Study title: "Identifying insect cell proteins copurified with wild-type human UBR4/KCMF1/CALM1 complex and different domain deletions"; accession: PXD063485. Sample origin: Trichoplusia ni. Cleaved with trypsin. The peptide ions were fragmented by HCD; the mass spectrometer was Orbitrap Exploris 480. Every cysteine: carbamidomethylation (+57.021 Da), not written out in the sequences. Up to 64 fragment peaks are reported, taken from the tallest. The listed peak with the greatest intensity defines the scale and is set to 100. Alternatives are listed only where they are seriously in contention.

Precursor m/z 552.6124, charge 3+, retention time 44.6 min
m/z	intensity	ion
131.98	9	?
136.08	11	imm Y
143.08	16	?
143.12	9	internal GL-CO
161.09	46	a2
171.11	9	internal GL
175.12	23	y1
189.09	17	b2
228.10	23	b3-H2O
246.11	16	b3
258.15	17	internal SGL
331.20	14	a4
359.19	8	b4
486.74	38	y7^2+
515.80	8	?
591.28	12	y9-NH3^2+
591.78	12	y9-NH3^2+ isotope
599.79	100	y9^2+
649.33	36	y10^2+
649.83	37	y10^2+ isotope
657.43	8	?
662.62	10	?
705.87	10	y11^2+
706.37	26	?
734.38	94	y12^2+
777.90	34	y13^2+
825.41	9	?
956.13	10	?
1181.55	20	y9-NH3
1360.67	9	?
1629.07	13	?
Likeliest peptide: TSGLVPEMREAYFR - secure
Modified residues: none
Molecular formula: C73H114N20O22S
Calculated mass: 1654.8137 Da
Mass error: +1.0 ppm
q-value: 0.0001